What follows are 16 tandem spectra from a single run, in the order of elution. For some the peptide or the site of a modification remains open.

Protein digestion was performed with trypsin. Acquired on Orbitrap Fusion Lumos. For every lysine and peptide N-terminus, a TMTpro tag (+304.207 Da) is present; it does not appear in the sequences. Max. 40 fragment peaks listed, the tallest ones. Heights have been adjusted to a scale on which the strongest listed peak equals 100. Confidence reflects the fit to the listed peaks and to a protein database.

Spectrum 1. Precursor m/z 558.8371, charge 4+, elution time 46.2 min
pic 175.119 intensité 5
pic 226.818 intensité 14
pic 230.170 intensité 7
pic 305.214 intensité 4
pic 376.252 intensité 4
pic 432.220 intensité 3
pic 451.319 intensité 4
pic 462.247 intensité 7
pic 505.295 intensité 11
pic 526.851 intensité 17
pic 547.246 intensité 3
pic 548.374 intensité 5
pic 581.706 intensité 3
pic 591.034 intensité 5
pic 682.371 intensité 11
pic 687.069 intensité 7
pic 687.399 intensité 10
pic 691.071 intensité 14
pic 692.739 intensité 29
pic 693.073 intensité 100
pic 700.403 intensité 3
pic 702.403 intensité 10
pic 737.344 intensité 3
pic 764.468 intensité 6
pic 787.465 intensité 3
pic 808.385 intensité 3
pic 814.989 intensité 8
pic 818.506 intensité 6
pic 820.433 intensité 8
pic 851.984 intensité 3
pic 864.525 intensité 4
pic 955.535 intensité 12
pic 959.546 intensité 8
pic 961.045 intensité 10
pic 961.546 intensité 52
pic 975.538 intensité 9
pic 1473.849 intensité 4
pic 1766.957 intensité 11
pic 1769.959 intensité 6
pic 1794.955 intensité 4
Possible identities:
1. AEVTGSGKKPW(kyn)R	low, 40%
Annotation:
* 175.119 = y1
* 305.214 = tag ion
* 376.252 = b1
* 462.247 = y3
* 505.295 = b2
* 591.034 = b9+++
* 687.399 = b4-H2O
* 764.468 = y8++
* 814.989 = y9++
* 864.525 = y10++

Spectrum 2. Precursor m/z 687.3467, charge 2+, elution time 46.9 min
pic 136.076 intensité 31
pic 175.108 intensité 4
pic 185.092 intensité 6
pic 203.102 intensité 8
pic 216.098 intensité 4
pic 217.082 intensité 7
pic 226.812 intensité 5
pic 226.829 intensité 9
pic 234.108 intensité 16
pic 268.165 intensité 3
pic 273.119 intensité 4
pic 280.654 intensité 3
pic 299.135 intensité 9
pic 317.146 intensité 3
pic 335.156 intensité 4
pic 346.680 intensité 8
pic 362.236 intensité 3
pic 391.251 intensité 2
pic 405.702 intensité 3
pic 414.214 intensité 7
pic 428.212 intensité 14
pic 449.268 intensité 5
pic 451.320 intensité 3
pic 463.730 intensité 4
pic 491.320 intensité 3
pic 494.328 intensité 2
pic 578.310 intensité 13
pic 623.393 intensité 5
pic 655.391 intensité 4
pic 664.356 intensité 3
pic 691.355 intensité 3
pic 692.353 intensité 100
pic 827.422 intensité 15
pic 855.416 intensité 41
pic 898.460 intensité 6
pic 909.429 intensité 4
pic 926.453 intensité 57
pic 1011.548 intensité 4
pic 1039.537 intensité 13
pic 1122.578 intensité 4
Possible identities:
1. GSENYALTTN	high, 99%
Precursor mass error: -0.5 ppm
Bonds covered: 8 of 9
Annotation:
* 136.076 = Y immonium
* 175.108 = int(TT-CO)
* 185.092 = int(TT-H2O)
* 203.102 = int(TT)
* 216.098 = y2-H2O
* 217.082 = y2-NH3
* 234.108 = y2
* 317.146 = y3-H2O
* 335.156 = y3
* 362.236 = b1
* 449.268 = b2
* 578.310 = b3
* 664.356 = a4
* 692.353 = b4
* 827.422 = a5
* 855.416 = b5
* 898.460 = a6
* 909.429 = b6-NH3
* 926.453 = b6
* 1011.548 = a7
* 1039.537 = b7
* 1122.578 = b8-H2O

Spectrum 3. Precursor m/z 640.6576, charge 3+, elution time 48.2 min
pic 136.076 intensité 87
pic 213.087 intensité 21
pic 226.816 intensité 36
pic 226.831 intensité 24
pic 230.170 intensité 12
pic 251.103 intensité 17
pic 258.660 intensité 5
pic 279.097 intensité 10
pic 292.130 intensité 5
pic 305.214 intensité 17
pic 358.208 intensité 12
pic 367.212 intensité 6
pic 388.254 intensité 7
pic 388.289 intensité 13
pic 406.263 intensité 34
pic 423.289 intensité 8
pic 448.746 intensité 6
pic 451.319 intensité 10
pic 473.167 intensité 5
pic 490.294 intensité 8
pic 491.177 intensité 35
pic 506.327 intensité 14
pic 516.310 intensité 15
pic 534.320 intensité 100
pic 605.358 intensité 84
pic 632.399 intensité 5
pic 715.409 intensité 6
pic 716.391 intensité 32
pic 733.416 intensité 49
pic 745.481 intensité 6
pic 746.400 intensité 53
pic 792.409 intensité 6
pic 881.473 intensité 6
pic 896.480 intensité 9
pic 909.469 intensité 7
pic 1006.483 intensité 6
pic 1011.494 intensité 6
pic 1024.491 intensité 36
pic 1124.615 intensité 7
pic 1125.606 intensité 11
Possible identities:
1. TQPDYDYQD(-h2o)GK	fairly high, 90%
Precursor mass error: -2.5 ppm
Bonds covered: 8 of 10
Annotation:
* 136.076 = Y immonium
* 213.087 = int(PD)
* 251.103 = int(DY-CO)
* 279.097 = int(DY)
* 292.130 = int(YQ)
* 305.214 = tag ion
* 358.208 = y4-H2O++
* 367.212 = y4++
* 406.263 = b1
* 448.746 = y5++
* 451.319 = y1
* 491.177 = int(PDYD)
* 506.327 = a2
* 516.310 = b2-H2O
* 534.320 = b2
* 605.358 = y3
* 715.409 = y4-H2O
* 716.391 = y4-NH3
* 733.416 = y4
* 746.400 = b4
* 881.473 = a5
* 896.480 = y5
* 909.469 = b5
* 1006.483 = b6-H2O
* 1024.491 = b6

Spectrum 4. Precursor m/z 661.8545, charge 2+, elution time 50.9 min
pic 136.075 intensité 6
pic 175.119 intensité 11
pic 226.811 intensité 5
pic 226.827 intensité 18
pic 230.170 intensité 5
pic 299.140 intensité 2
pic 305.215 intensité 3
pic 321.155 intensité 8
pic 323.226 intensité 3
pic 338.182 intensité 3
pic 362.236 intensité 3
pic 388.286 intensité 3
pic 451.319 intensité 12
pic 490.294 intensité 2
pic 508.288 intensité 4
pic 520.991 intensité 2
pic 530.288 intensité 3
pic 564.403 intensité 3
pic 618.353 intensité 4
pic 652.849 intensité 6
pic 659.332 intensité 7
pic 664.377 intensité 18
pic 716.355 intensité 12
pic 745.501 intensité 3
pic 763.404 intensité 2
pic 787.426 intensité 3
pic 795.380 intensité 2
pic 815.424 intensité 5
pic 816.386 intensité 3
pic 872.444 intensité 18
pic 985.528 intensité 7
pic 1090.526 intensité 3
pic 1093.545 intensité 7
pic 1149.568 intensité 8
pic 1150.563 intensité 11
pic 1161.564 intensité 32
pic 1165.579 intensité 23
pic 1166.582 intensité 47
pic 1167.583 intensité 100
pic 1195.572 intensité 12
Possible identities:
1. N(-nh3)GAEGVGLYR	medium, 70%
Annotation:
* 136.075 = Y immonium
* 175.119 = y1
* 305.215 = tag ion
* 321.155 = y2-NH3
* 338.182 = y2
* 508.288 = y4
* 530.288 = b3
* 652.849 = prec-H2O++
* 659.332 = b4
* 664.377 = y6
* 716.355 = b5
* 787.426 = a6
* 815.424 = b6
* 872.444 = b7
* 985.528 = b8

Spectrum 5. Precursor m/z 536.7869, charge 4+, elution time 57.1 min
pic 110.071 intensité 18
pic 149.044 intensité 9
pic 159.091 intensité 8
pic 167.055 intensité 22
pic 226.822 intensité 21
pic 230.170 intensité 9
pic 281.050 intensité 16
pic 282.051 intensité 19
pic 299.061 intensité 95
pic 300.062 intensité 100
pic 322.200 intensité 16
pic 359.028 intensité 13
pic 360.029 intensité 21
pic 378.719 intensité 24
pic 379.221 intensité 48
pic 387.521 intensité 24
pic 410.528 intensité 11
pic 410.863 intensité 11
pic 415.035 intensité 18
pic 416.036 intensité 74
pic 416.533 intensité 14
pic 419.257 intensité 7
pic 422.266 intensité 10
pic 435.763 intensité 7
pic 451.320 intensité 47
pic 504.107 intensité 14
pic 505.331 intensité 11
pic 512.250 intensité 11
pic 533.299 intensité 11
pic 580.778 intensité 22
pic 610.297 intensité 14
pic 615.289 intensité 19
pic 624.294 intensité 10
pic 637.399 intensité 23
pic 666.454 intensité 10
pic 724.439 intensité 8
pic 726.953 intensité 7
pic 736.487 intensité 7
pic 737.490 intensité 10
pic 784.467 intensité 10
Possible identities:
1. NNAGGHAN(-nh3)HSLFWK	medium, 65%
Annotation:
* 110.071 = H immonium
* 159.091 = W immonium
* 387.521 = b9+++
* 416.533 = b10+++
* 419.257 = b1
* 451.320 = y1
* 512.250 = b8++
* 533.299 = b2
* 580.778 = b9++
* 615.289 = b10-H2O++
* 624.294 = b10++
* 637.399 = y2
* 784.467 = y3

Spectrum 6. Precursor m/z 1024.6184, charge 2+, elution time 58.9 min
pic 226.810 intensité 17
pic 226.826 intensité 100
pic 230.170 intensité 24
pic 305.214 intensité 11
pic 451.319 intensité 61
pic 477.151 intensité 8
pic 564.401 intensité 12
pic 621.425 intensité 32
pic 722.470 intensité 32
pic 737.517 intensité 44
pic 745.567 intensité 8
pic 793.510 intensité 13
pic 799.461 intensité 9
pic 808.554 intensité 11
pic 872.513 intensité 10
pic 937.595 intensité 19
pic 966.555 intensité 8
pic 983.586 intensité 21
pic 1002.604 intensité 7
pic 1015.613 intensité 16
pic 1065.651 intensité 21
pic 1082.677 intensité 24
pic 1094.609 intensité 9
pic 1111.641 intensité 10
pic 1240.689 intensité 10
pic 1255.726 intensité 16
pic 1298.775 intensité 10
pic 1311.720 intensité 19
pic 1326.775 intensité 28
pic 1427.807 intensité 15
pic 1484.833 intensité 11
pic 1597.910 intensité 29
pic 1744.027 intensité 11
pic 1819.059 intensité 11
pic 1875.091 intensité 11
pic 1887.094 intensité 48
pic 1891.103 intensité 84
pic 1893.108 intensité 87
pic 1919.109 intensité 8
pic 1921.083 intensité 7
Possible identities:
1. KAEQW(kyn)ATGLK	fairly high, 90%
Precursor mass error: -1.2 ppm
Bonds covered: 9 of 9
Annotation:
* 305.214 = tag ion
* 451.319 = y1
* 564.401 = y2
* 621.425 = y3
* 722.470 = y4
* 737.517 = b1
* 793.510 = y5
* 799.461 = b9++
* 808.554 = b2
* 937.595 = b3
* 966.555 = y6-NH3
* 983.586 = y6
* 1015.613 = prec-H2O++
* 1065.651 = b4
* 1094.609 = y7-NH3
* 1111.641 = y7
* 1240.689 = y8
* 1255.726 = b5
* 1298.775 = a6
* 1311.720 = y9
* 1326.775 = b6
* 1427.807 = b7
* 1484.833 = b8
* 1597.910 = b9

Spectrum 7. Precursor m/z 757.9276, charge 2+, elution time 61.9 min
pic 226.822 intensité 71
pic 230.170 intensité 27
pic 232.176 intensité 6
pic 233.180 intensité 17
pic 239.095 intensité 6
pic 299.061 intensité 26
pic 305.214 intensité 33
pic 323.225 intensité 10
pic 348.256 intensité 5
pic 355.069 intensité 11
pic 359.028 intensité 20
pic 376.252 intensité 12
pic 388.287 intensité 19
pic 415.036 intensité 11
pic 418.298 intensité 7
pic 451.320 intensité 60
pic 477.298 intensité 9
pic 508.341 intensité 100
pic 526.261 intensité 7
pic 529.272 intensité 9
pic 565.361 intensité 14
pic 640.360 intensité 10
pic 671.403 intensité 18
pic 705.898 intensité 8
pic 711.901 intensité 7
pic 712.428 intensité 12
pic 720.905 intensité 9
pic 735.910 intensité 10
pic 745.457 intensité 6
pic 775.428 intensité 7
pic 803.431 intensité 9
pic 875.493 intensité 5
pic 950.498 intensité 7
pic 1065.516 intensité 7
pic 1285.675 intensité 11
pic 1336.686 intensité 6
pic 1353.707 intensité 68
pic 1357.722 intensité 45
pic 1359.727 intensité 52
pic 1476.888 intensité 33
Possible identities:
1. ATYYFNK	high, 99%
Precursor mass error: -1.3 ppm
Bonds covered: 6 of 6
Annotation:
* 305.214 = tag ion
* 348.256 = a1
* 376.252 = b1
* 451.320 = y1
* 477.298 = b2
* 565.361 = y2
* 640.360 = b3
* 712.428 = y3
* 775.428 = a4
* 803.431 = b4
* 875.493 = y4
* 950.498 = b5

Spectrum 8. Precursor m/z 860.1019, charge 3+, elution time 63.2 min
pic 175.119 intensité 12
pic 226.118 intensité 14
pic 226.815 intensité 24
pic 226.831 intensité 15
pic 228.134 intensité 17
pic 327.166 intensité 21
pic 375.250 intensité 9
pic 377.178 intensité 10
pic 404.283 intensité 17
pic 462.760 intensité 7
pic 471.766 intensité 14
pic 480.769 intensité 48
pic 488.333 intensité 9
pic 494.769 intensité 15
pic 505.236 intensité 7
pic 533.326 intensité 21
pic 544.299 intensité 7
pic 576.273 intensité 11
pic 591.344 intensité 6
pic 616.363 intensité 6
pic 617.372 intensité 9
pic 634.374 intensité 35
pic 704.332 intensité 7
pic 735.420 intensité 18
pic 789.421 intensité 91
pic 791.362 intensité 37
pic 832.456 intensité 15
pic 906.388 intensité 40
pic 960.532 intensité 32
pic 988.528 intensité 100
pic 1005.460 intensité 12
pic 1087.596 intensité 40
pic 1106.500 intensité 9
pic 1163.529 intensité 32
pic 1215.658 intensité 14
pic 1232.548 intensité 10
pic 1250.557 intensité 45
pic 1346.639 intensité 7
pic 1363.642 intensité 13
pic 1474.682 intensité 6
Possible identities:
1. VETTD(-h2o)GVVQLSGTVDSQAQSDR	medium, 80%
Annotation:
* 175.119 = y1
* 228.134 = int(VQ)
* 377.178 = y3
* 404.283 = b1
* 505.236 = y4
* 533.326 = b2
* 576.273 = y5
* 616.363 = b3-H2O
* 634.374 = b3
* 704.332 = y6
* 735.420 = b4
* 791.362 = y7
* 906.388 = y8
* 960.532 = a7
* 988.528 = b7
* 1005.460 = y9
* 1087.596 = b8
* 1106.500 = y10
* 1163.529 = y11
* 1215.658 = b9
* 1232.548 = y12-H2O
* 1250.557 = y12
* 1363.642 = y13
* 1474.682 = y14-NH3

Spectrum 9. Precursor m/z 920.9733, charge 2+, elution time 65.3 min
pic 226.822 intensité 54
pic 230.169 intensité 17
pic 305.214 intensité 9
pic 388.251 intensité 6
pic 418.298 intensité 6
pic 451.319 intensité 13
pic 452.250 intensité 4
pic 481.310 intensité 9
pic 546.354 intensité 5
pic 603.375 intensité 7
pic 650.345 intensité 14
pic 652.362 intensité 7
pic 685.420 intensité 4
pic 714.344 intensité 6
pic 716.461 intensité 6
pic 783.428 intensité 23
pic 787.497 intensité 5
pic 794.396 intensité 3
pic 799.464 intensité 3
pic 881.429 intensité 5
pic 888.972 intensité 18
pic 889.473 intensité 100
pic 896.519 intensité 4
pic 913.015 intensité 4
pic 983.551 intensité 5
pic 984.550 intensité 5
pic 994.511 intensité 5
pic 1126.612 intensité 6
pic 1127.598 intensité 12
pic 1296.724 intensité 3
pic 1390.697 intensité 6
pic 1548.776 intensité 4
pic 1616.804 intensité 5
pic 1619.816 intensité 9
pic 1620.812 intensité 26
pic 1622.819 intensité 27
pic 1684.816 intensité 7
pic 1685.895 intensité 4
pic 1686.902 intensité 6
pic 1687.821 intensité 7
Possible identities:
1. M(ox)FDGSSIGGW(diox)K	fairly high, 90%
Precursor mass error: -0.1 ppm
Bonds covered: 6 of 10
Annotation:
* 305.214 = tag ion
* 451.319 = y1
* 452.250 = b1
* 650.345 = b3-CH4SO
* 652.362 = y2-NH3
* 714.344 = b3
* 783.428 = y4
* 794.396 = b5-CH4SO
* 881.429 = b6-CH4SO
* 888.972 = prec-CH4SO++
* 896.519 = y5
* 983.551 = y6
* 984.550 = y6 13C
* 994.511 = b7-CH4SO
* 1127.598 = y8

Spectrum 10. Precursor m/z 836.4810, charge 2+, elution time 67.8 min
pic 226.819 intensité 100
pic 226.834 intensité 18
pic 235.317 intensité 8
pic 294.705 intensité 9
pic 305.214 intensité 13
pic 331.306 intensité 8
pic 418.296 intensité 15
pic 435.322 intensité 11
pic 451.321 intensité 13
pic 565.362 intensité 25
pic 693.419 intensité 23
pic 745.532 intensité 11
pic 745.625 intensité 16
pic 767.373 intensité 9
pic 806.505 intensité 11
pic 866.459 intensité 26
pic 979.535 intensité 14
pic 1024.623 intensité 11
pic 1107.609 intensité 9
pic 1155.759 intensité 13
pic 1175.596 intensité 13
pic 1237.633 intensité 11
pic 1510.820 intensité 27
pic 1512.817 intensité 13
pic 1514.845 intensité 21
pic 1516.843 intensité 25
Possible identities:
1. LW(diox)TEIQGGK	fairly high, 85%
Precursor mass error: -0.8 ppm
Bonds covered: 5 of 8
Source protein: DapD protein (dapD, Q6MM68)
Annotation:
* 305.214 = tag ion
* 418.296 = b1
* 451.321 = y1
* 565.362 = y3
* 693.419 = y4
* 806.505 = y5
* 866.459 = b4
* 979.535 = b5
* 1107.609 = b6
* 1237.633 = y8-NH3

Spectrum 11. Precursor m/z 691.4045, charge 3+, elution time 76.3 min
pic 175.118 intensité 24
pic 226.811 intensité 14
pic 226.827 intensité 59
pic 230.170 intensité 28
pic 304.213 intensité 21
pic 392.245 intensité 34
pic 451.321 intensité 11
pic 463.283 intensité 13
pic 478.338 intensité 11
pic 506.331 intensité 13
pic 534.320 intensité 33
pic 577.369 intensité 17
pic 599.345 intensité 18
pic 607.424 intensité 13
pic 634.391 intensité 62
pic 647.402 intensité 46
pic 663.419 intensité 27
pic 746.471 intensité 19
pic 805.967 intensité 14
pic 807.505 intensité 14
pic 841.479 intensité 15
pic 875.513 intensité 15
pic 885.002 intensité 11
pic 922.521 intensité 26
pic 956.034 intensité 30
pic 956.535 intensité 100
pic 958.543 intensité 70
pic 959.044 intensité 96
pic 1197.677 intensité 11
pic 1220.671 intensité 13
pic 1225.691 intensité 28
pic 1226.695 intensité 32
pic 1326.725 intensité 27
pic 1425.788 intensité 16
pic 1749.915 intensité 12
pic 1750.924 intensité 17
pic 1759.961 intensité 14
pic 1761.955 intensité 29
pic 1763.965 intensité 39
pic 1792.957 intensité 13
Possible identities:
1. SAALVESLW(kyn)AEKR	fairly high, 85%
Precursor mass error: -0.3 ppm
Bonds covered: 9 of 12
Source protein: N-acetyltransferase domain-containing protein (Bd2465, Q6MKD4)
Annotation:
* 175.118 = y1
* 304.213 = y2++
* 392.245 = b1
* 463.283 = b2
* 506.331 = a3
* 534.320 = b3
* 599.345 = y7++
* 607.424 = y2
* 647.402 = b4
* 746.471 = b5
* 807.505 = y4
* 875.513 = b6
* 1197.677 = y7
* 1326.725 = y8
* 1425.788 = y9

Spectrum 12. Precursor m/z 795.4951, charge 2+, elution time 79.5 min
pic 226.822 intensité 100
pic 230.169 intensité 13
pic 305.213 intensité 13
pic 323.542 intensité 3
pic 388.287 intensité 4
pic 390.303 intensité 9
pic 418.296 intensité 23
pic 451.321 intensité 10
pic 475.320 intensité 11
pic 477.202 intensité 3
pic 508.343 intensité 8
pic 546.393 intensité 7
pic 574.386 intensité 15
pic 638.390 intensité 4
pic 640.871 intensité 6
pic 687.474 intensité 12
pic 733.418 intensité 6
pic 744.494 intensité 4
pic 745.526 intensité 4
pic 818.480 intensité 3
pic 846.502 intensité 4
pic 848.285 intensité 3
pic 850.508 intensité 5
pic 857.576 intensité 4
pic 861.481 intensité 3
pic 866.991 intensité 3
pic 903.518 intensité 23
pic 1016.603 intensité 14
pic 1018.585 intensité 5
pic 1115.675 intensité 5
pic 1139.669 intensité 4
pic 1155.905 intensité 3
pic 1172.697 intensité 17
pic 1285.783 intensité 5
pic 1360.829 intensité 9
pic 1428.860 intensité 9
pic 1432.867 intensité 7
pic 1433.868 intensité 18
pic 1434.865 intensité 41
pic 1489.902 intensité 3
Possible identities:
1. IGVLGLN(-nh3)GAGK	medium, 70%
Annotation:
* 305.213 = tag ion
* 390.303 = a1
* 418.296 = b1
* 451.321 = y1
* 475.320 = b2
* 508.343 = y2
* 546.393 = a3
* 574.386 = b3
* 687.474 = b4
* 733.418 = y5
* 744.494 = b5
* 846.502 = y6
* 857.576 = b6
* 903.518 = y7
* 1016.603 = y8
* 1115.675 = y9
* 1139.669 = b10
* 1172.697 = y10

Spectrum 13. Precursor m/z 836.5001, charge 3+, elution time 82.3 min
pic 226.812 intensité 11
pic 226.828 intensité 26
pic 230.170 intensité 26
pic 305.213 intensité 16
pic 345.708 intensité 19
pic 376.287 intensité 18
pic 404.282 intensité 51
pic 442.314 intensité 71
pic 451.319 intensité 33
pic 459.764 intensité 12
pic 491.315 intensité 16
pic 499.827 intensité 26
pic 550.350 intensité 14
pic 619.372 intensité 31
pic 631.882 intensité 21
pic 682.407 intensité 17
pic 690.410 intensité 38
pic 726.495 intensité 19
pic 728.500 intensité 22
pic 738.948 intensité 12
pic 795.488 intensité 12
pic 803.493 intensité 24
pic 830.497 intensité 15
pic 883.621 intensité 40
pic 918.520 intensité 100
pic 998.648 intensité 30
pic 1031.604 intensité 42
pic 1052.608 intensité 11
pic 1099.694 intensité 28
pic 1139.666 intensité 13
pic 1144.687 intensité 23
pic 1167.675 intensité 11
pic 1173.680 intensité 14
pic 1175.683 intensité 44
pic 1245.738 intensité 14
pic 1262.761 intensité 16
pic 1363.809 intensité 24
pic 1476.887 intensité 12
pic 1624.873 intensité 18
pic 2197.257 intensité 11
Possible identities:
1. VSQALDILTYTN(deam)KK	high, 99%
Precursor mass error: -1.7 ppm
Bonds covered: 13 of 13
Annotation:
* 305.213 = tag ion
* 376.287 = a1
* 404.282 = b1
* 442.314 = y2++
* 451.319 = y1
* 491.315 = b2
* 499.827 = y3++
* 550.350 = y4++
* 619.372 = b3
* 631.882 = y5++
* 682.407 = y6++
* 690.410 = b4
* 738.948 = y7++
* 795.488 = y8++
* 803.493 = b5
* 830.497 = prec-H2O+++
* 883.621 = y2
* 918.520 = b6
* 998.648 = y3
* 1031.604 = b7
* 1052.608 = y13++
* 1099.694 = y4
* 1144.687 = b8
* 1245.738 = b9
* 1262.761 = y5
* 1363.809 = y6
* 1476.887 = y7
* 1624.873 = b12

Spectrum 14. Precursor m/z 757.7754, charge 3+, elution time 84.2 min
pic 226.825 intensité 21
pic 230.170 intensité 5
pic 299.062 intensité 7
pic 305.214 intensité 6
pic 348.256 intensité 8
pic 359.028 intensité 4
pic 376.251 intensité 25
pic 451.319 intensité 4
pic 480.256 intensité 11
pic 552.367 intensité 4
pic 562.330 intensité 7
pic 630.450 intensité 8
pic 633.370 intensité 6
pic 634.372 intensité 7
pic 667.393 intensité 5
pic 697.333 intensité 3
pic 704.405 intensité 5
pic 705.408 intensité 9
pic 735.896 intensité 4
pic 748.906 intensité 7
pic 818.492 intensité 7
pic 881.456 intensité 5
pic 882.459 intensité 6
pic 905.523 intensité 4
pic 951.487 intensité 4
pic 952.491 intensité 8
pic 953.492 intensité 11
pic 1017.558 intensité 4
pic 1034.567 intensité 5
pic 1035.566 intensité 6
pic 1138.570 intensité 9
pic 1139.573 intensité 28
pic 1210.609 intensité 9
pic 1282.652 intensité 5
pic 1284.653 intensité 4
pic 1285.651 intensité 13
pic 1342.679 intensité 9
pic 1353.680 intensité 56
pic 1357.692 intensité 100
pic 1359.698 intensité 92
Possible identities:
1. ILVM(ox)SN(deam)GLVSGIVDTK	very low, 35%
Annotation:
* 305.214 = tag ion
* 451.319 = y1
* 552.367 = y2
* 630.450 = b3
* 667.393 = y3
* 704.405 = y11++

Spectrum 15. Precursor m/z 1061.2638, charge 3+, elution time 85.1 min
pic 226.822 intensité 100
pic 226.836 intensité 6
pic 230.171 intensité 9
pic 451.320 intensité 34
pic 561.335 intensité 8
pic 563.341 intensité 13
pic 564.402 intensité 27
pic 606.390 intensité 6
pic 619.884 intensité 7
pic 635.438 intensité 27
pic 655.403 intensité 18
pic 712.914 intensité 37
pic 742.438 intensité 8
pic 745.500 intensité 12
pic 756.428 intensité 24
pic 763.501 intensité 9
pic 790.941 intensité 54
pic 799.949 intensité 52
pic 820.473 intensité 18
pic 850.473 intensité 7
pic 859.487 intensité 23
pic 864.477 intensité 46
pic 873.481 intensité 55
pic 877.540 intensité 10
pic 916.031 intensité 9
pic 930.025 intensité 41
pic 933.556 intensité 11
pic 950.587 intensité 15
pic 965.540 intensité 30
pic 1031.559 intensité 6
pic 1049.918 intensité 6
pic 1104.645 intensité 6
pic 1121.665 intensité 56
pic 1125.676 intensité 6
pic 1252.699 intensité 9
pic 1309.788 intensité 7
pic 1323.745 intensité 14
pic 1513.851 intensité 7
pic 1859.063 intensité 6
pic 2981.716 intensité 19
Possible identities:
1. KTSAELADSSFIAMPFNQALK	high, 99%
Precursor mass error: +0.7 ppm
Bonds covered: 15 of 20
Source protein: EcxA zinc-binding domain-containing protein (Bd3137, Q6MIL8)
Annotation:
* 451.320 = y1
* 561.335 = y7++
* 563.341 = b5++
* 564.402 = y2
* 619.884 = b6++
* 635.438 = y3
* 655.403 = b7++
* 712.914 = b8++
* 756.428 = b9++
* 763.501 = y4
* 790.941 = b10-H2O++
* 799.949 = b10++
* 864.477 = b11-H2O++
* 873.481 = b11++
* 877.540 = y5
* 930.025 = b12++
* 965.540 = b13++
* 1104.645 = y7-NH3
* 1121.665 = y7
* 1125.676 = b5
* 1252.699 = y8
* 1309.788 = b7
* 1323.745 = y9
* 1859.063 = b12

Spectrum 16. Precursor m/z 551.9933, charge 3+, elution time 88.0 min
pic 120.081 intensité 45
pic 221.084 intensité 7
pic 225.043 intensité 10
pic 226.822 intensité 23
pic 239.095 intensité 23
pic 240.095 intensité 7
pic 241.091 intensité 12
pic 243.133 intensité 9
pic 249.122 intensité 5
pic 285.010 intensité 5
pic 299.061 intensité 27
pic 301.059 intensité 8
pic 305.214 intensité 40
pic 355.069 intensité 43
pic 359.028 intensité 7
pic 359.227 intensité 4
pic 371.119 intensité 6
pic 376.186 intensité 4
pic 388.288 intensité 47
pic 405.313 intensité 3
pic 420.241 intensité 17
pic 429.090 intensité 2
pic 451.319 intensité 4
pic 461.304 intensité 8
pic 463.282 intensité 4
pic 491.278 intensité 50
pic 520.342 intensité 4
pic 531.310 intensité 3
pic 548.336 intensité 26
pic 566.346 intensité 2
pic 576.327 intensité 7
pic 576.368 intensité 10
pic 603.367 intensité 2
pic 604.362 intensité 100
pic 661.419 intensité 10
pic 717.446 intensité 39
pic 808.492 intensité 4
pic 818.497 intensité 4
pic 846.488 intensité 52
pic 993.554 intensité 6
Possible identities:
1. DAILEFLN(-nh3)K	medium, 75%
Annotation:
* 120.081 = F immonium
* 243.133 = int(LE)
* 305.214 = tag ion
* 420.241 = b1
* 451.319 = y1
* 463.282 = a2
* 491.278 = b2
* 531.310 = y2-NH3
* 548.336 = y2
* 576.368 = a3
* 604.362 = b3
* 661.419 = y3
* 717.446 = b4
* 808.492 = y4
* 818.497 = a5
* 846.488 = b5
* 993.554 = b6